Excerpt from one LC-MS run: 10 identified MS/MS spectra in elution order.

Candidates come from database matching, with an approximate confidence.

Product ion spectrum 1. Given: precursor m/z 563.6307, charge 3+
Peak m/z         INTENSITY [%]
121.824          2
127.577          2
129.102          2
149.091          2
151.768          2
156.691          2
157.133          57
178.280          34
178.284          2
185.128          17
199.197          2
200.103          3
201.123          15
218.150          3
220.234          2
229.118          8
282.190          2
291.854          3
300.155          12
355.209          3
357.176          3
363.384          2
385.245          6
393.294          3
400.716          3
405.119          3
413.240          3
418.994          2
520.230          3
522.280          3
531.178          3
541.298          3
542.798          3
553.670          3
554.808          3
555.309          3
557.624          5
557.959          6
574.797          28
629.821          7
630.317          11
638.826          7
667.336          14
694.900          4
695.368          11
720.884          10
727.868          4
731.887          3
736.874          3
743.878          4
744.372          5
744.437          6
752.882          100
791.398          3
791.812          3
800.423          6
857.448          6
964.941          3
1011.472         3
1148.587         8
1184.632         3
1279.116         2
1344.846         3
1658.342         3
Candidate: AIDIQPDHM(ox)LALHAK
Chance of being right: 0.90
Precursor error: -0.8 ppm
Cleavages seen: 6 of 14
Assignments:
ion	m/z
y13++	752.88
a2+	157.13
y10++	574.80
b2+	185.13
y2-NH3+	201.12
b3+	300.16
y12++	695.37
y11-NH3++	630.32
y13-CH4SO++	720.88
int ID	229.12
y10+	1148.59
y11++	638.83
y11-H2O++	629.82
y14-H2O++	800.42
a4+	385.25
precursor-NH3+++	557.96
y13-NH3++	744.37
precursor-H2O+++	557.62
y13-H2O++	743.88
b4+	413.24
y10-CH4SO++	542.80
y3+	355.21
int DIQ	357.18
y2+	218.15
b5+	541.30
y1-H2O+	129.10

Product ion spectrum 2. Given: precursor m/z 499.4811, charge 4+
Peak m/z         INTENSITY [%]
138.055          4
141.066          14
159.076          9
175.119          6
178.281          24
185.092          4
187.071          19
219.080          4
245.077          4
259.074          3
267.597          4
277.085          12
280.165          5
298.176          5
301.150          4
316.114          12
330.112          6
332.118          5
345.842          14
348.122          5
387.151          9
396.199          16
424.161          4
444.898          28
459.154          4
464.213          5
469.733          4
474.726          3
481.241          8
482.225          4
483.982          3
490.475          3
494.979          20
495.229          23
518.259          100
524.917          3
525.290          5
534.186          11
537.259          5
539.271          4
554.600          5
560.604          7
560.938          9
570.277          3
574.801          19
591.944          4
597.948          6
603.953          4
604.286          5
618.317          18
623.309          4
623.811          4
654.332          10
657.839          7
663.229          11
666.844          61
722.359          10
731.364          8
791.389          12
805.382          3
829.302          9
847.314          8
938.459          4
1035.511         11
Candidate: ADEAM(ox)EPSLPFHENVHR
Chance of being right: 0.99
Precursor error: +0.0 ppm
Cleavages seen: 13 of 16
Protein: Uncharacterized HTH-type transcriptional regulator YhgD (yhgD, P32398)
Taxon: Bacillus subtilis
Assignments:
ion	m/z
y8++	518.26
y11++	666.84
y11+++	444.90
precursor-NH3++++	495.23
precursor-H2O++++	494.98
b2+	187.07
y9++	574.80
y10++	618.32
y6++	396.20
y8+++	345.84
int M(ox)E	277.09
y6+	791.39
b3+	316.11
y8+	1035.51
b5+	534.19
b6+	663.23
y5+	654.33
y12-H2O++	722.36
b4+	387.15
b8-H2O+	829.30
a2+	159.08
y14+++ isotope	560.94
y12++	731.36
b8+	847.31
y11-H2O++	657.84
y14+++	560.60
y1+	175.12
int EAM(ox)-H2O	330.11
y4+	525.29
int EAM(ox)	348.12
int PSL-H2O	280.17
int PSL	298.18
y7++	469.73
y7+	938.46
int PS	185.09
int AM(ox)	219.08
int DE	245.08
int M(ox)E-H2O	259.07

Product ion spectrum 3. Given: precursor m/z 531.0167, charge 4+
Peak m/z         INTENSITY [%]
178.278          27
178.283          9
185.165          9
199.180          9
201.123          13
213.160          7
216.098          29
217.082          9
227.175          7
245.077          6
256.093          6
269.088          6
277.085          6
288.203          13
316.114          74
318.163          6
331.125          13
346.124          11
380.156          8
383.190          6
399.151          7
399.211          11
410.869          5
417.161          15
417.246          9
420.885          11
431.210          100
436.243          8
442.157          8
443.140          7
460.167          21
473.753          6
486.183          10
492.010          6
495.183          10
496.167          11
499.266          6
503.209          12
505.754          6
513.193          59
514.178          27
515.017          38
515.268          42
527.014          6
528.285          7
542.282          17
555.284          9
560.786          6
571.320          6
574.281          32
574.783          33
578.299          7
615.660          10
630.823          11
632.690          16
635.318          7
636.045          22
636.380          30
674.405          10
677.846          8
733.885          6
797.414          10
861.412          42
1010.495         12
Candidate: M(ox)EIGHALIEHIPEAM(ox)EIR
Chance of being right: 0.90
Precursor error: -0.8 ppm
Cleavages seen: 8 of 17
Protein: Cell shape-determining protein MreBH (mreBH, P39763)
Taxon: Bacillus subtilis
Assignments:
ion	m/z
y7++	431.21
y7+	861.41
precursor-CH4SO++++ isotope	515.27
precursor-CH4SO++++	515.02
b10++ isotope	574.78
b10++	574.28
y2+	288.20
b9+	1010.50
y7-CH4SO++	399.21
b11+++	420.89
b11++	630.82
y16+++	615.66
y7-CH4SO+	797.41
y3+	417.25
y5+	635.32
y12++	733.89
y5-CH4SO+	571.32
b9++	505.75
y5++	318.16
b2+	277.09
b10+++	383.19

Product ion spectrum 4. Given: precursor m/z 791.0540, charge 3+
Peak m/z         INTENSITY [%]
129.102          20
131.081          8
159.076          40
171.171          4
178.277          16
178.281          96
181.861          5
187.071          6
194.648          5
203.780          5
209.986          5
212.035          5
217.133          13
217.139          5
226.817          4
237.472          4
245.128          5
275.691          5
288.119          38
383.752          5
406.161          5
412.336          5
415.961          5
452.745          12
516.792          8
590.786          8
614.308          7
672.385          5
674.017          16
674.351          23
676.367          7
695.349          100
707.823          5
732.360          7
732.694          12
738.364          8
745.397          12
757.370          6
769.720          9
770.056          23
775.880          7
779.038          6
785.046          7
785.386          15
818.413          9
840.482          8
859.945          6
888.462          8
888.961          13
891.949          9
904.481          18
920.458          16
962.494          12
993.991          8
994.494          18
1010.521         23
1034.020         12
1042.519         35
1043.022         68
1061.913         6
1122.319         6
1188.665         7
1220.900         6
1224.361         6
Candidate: TGEPFGFM(ox)HYGVKPDIITM(ox)AK
Chance of being right: 0.99
Precursor error: +0.6 ppm
Cleavages seen: 11 of 20
Protein: Uncharacterized aminotransferase YhxA (yhxA, P33189)
Taxon: Bacillus subtilis
Assignments:
ion	m/z
y18+++	695.35
y18++ isotope	1043.02
b2+	159.08
b3+	288.12
y18++	1042.52
y18-CH4SO++	1010.52
precursor-CH4SO+++ isotope	770.06
y1-H2O+	129.10
y8+	904.48
y17++ isotope	994.49
y16++	920.46
precursor-H2O+++ isotope	785.39
y16-CH4SO++ isotope	888.96
y8++	452.75
precursor-CH4SO+++	769.72
y15++	891.95
y14++	818.41
y9++	516.79
y8-CH4SO+	840.48
y19+++	738.36
a2+	131.08
y16-CH4SO++	888.46
y17++	993.99
precursor-H2O+++	785.05
y12++	676.37
y11+	1188.67
y20+++	757.37
y15-CH4SO++	859.95

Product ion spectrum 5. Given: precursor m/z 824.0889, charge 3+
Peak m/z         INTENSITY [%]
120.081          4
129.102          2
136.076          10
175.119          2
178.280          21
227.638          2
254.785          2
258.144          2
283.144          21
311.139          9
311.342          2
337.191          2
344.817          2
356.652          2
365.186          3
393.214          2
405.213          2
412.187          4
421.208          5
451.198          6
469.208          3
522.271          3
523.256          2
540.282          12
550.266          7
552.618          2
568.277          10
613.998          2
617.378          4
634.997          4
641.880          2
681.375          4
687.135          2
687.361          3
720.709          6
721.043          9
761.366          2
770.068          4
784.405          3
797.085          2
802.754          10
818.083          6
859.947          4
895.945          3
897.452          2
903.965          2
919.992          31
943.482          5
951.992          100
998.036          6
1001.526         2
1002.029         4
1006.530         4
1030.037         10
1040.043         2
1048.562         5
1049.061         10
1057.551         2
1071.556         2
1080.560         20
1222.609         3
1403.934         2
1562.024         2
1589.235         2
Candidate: YFTGVPSPVKRPEDTDM(ox)VIFR
Chance of being right: 0.90
Precursor error: +3.5 ppm
Cleavages seen: 8 of 20
Protein: Isocitrate dehydrogenase [NADP] (icd, P39126)
Taxon: Bacillus subtilis
Assignments:
ion	m/z
y16++	951.99
y16-CH4SO++	919.99
a2+	283.14
y19++	1080.56
a5+	540.28
immonium Y	136.08
y19-CH4SO++ isotope	1049.06
y18++	1030.04
b5+	568.28
precursor-CH4SO+++	802.75
b2+	311.14
y19+++ isotope	721.04
b5-H2O+	550.27
y18-CH4SO++	998.04
precursor-H2O+++	818.08
y19+++	720.71
b4-H2O+	451.20
y16-NH3++	943.48
y19-CH4SO++	1048.56
y14++	859.95
y5+	681.38
y17++ isotope	1002.03
immonium F	120.08
y5-CH4SO+	617.38
b3+	412.19
b4+	469.21
int FTGV	405.21
int TGV	258.14
y1+	175.12
y17++	1001.53
y7+	897.45
y19-H2O++	1071.56

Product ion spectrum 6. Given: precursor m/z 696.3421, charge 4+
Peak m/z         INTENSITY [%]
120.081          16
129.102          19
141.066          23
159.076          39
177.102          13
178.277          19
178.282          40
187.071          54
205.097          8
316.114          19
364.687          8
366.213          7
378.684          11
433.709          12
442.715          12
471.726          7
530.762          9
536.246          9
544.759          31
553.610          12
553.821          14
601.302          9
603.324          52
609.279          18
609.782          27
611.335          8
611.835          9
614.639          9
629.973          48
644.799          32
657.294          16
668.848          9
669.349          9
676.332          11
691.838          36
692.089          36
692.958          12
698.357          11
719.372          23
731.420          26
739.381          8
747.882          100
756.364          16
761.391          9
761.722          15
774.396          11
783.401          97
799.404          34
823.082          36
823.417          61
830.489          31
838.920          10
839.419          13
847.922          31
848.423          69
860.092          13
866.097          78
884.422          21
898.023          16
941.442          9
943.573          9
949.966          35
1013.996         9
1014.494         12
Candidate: GEEANRVQGFEAGTDDYIVKPFSPR
Chance of being right: 0.99
Precursor error: +1.2 ppm
Cleavages seen: 19 of 24
Protein: Transcriptional regulatory protein ResD (resD, P35163)
Taxon: Bacillus subtilis
Assignments:
ion	m/z
y13++	747.88
y14++	783.40
y23+++	866.10
y22+++ isotope	823.42
b2+	187.07
y5+	603.32
a2+	159.08
precursor-H2O++++	691.84
y22+++	823.08
precursor-NH3++++	692.09
y17++	949.97
y21+++	799.40
b12++	644.80
y7+	830.49
y15++	847.92
b10++	544.76
y6+	731.42
y12++	719.37
b8+	884.42
b3+	316.11
b11++	609.28
immonium F	120.08
b6+	657.29
b7+	756.36
y20+++ isotope	761.72
y9++	553.82
int GF-CO	177.10
y15-H2O++ isotope	839.42
y18++ isotope	1014.49
b8++	442.72
b8-H2O++	433.71
b7++	378.68
y14-H2O++	774.40
y18+++	676.33
y15-H2O++	838.92
y8+	943.57
y20+++	761.39
b9+	941.44
b10-NH3++	536.25
y10++ isotope	611.84
y11++ isotope	669.35
y11++	668.85
y18++	1014.00
y16+++	614.64
int GF	205.10
y10++	611.34
y6++	366.21

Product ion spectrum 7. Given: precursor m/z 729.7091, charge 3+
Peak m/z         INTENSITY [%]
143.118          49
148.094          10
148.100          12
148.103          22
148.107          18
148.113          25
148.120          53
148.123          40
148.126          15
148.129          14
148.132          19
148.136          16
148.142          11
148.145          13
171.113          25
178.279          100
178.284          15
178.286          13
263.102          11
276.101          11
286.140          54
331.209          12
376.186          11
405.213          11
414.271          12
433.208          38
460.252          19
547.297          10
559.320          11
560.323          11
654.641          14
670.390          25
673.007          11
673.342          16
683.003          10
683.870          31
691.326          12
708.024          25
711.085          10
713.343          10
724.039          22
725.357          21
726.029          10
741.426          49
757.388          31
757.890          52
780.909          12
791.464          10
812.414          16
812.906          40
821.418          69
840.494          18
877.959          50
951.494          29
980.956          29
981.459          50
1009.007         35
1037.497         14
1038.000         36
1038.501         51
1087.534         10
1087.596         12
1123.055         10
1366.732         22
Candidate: GIDFIQM(ox)PTTLLAHDSAVGGK
Chance of being right: 0.90
Precursor error: +0.6 ppm
Cleavages seen: 6 of 20
Protein: 3-dehydroquinate synthase (aroB, P31102)
Taxon: Bacillus subtilis
Assignments:
ion	m/z
y16++	821.42
b3+	286.14
y15++ isotope	757.89
y17++	877.96
a2+	143.12
y16-NH3++	812.91
b4+	433.21
y19++	1009.01
y15++	757.39
y14++	683.87
y18++	951.49
b2+	171.11
y14+	1366.73
precursor-NH3+++	724.04
y19+++ isotope	673.34
y16-H2O++	812.41
a4+	405.21
int IDF	376.19
y19+++	673.01

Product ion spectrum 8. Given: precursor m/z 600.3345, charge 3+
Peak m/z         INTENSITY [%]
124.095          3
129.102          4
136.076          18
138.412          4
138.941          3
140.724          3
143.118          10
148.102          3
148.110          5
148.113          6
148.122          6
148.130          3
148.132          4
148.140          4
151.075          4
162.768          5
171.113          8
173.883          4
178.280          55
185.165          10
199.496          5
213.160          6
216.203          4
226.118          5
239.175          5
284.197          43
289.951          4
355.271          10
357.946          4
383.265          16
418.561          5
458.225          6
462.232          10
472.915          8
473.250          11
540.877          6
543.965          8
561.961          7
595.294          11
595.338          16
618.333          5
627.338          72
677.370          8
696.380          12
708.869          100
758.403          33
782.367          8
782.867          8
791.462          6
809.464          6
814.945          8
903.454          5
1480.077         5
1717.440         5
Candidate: GLLVYPTM(ox)VLHLDVGR
Chance of being right: 0.90
Precursor error: +0.3 ppm
Cleavages seen: 6 of 15
Protein: Lon protease 1 (lon1, P37945)
Taxon: Bacillus subtilis
Assignments:
ion	m/z
y12++	708.87
y11++	627.34
b3+	284.20
y13++	758.40
immonium Y	136.08
y11-CH4SO++	595.34
b4+	383.27
y6+	696.38
a2+	143.12
int LV-CO	185.17
a4+	355.27
y14++	814.95
b2+	171.11
int LV	213.16
y7+	809.46
y11-H2O++	618.33

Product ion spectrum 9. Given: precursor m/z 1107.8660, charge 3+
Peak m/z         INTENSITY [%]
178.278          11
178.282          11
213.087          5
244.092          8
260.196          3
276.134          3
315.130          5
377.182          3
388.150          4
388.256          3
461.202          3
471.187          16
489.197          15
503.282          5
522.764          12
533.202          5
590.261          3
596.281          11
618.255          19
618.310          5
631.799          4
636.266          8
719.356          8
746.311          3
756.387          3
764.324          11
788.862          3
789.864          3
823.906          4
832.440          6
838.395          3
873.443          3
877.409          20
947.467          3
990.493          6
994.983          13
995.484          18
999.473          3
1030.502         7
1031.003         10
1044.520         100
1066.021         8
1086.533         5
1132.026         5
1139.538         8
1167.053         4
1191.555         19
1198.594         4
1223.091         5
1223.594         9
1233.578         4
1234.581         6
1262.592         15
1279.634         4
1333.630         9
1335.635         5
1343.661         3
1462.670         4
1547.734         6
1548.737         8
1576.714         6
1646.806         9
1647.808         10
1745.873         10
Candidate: (pyro)-QFETFQILNEKGEVVNEAAM(ox)PDLTDDQLK
Chance of being right: 0.99
Precursor error: +0.1 ppm
Cleavages seen: 22 of 28
Protein: Pyruvate dehydrogenase E1 component subunit alpha (pdhA, P21881)
Taxon: Bacillus subtilis
Assignments:
ion	m/z
y9+	1044.52
b7+	877.41
b5-H2O+	618.26
y10+	1191.56
b17++ isotope	995.48
b4-H2O+	471.19
b4+	489.20
y11+	1262.59
b17++	994.98
y9++	522.76
b6+	764.32
y10++	596.28
b18++ isotope	1031.00
b14+ isotope	1647.81
b15+	1745.87
y22++ isotope	1223.59
y12+	1333.63
b14+	1646.81
b5+	636.27
y6+	719.36
int NE	244.09
b20++	1139.54
b19++	1066.02
b13+ isotope	1548.74
b18++	1030.50
b8+	990.49
b13+	1547.73
y14+	1576.71
b10+ isotope	1234.58
y7+	832.44
int PD	213.09
y5+	618.31
int NEA	315.13
b9-H2O+	1086.53
y22++	1223.09
y4+	503.28
b14++	823.91
y23++	1279.63
y11-CH4SO+	1198.59
b10+	1233.58
y13+	1462.67
y11++	631.80
b3+	388.15
y24++	1343.66
b6-H2O+	746.31
y14++	788.86
y2+	260.20
int FQ	276.13
y3+	388.26
int TFQ	377.18
y15++	838.40
a4+	461.20
y8+	947.47
b15++	873.44

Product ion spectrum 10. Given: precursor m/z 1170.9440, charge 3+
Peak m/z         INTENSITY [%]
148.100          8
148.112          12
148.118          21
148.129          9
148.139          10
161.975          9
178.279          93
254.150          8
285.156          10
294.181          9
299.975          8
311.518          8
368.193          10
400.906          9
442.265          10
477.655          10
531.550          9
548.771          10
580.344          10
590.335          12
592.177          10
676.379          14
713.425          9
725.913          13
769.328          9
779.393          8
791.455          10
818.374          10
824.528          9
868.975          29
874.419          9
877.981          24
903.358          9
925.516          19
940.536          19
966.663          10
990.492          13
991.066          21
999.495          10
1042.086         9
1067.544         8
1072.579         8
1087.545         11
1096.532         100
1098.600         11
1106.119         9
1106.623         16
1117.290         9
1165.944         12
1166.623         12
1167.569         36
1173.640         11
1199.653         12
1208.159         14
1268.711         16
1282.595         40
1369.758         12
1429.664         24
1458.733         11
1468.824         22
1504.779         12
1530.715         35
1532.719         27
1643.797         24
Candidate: VLELKVEEGTVATVGQTIITFDAPGYEDLQFK
Chance of being right: 0.90
Precursor error: -2.3 ppm
Cleavages seen: 14 of 31
Protein: Dihydrolipoyllysine-residue acetyltransferase component of pyruvate dehydrogenase complex (pdhC, P21883)
Taxon: Bacillus subtilis
Assignments:
ion	m/z
y9+	1096.53
y11+	1282.60
y10+	1167.57
y13+	1530.72
b17-H2O++	868.98
y14+	1643.80
b17++	877.98
y12+	1429.66
b14+	1468.82
b19++	991.07
b8+	940.54
b18-H2O++	925.52
b21-H2O++ isotope	1106.62
b12+	1268.71
b23++	1208.16
b13-H2O++	676.38
b14-H2O++	725.91
b11-H2O++	590.34
b13+	1369.76
b23-NH3++	1199.65
b10+	1098.60
y9++	548.77
int VGQ	285.16
b21-H2O++	1106.12
y2+	294.18
y6+	779.39

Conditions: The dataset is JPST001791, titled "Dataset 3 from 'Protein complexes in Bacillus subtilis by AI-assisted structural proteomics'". Sampled organism(s): Bacillus subtilis subsp. subtilis str. 168. In-cell crosslinking mass spectrometry with the cleavable crosslinker DSSO was used to map protein-protein interactions in Bacillus subtilis. For this dataset the soluble proteome of crosslinked cells was separated by protein size exclusion chromatography into pools, each digested, with crosslinked peptides enriched and fractionated by cation exchange and peptide size exclusion chromatography before LC-MS; results were used to validate AlphaFold-Multimer models. Conditions of this sample: strain: 168; material: cells, soluble proteome; treatment: in-cell crosslinking with DSSO; extract: crosslinked peptides enriched by cation exchange and size exclusion chromatography. Protein cleavage by trypsin. The instrument was Orbitrap Fusion Lumos.